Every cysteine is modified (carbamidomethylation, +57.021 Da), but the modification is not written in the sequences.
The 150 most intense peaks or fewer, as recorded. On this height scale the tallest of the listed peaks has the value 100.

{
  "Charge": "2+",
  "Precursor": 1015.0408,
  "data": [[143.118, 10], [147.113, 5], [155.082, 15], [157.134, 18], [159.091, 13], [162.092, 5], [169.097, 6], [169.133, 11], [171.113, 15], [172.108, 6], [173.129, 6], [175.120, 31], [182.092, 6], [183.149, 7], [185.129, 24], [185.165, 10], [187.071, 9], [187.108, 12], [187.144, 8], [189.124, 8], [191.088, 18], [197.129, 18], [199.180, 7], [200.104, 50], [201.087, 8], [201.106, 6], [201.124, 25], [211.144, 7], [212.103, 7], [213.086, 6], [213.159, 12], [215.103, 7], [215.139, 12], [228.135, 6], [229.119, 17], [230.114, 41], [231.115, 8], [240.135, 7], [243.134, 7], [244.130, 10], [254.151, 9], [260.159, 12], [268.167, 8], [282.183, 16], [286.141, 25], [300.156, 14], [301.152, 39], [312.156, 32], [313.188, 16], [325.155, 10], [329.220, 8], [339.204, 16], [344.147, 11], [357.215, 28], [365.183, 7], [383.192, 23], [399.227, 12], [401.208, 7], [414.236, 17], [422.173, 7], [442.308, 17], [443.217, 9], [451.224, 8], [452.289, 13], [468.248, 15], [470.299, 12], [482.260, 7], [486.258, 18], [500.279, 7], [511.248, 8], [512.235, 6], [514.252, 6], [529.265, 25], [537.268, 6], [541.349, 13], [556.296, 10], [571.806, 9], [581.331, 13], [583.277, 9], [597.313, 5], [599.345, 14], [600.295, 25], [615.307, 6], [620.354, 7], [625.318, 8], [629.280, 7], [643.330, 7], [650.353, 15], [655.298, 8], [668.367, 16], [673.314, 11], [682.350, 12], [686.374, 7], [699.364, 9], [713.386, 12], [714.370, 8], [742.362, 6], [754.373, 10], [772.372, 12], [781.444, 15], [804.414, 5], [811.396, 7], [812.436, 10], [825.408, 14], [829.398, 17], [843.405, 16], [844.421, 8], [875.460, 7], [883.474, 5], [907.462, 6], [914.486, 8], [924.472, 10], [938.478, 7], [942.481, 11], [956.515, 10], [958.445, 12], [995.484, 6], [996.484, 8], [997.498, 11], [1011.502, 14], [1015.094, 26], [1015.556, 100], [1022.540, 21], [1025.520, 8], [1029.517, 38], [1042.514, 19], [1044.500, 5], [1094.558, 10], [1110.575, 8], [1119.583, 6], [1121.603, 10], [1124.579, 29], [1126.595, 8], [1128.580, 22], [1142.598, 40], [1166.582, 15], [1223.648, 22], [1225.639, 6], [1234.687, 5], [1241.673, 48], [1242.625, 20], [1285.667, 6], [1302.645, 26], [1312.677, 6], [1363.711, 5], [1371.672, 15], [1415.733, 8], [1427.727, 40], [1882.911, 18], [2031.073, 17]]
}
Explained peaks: 189.124 [y2]; 260.159 [y3]; 201.124 [b2]; 357.215 [b4]; 470.299 [b5]; 599.345 [b6]; 686.374 [b7]; 914.486 [b9]; 1029.517 [b10]; 1142.598 [b11]; 1241.673 [b12]; 1427.727 [b14]; 171.113 [y2-H2O]; 699.364 [y7-H2O]; 282.183 [b3-H2O]; 339.204 [b4-H2O]; 452.289 [b5-H2O]; 581.331 [b6-H2O]; 668.367 [b7-H2O]; 781.444 [b8-H2O]; 1011.502 [b10-H2O]; 1124.579 [b11-H2O]; 1223.648 [b12-H2O]; 173.129 [a2]; 329.220 [a4]; 244.130 [internal SVG]; 286.141 [internal VAD]; 300.156 [internal GIE]; 301.152 [internal TQA]; 313.188 [internal QAL]; 344.147 [internal IDD]; 399.227 [internal VGIE]; 401.208 [internal ADLT]; 414.236 [internal LTQA]; 443.217 [internal DDLV]
Candidates, best first:
  LSVGIESIDDLVADLTQALG: 99%
Formula: C88H149N21O33; Precursor mass error: +2.2 ppm; Cleavages seen: 12 of 19; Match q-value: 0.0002; Species: Streptomyces rimosus; Neutral mass: 2028.067 Da; Order not shown by the fragments: L1-S2, V3-G4, I8-D9, A13-D14, L15-Q17, L19-G20

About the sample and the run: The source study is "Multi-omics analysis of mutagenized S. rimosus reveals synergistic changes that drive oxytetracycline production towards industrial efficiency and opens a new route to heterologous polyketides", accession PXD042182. Organism: Streptomyces rimosus subsp. rimosus. Experimental condition: material: cells. Proteins were cut into peptides with trypsin. Acquisition instrument: Q Exactive HF. These are deconvoluted peaks, so an ion of higher charge, the precursor included, can appear at its 1+ m/z.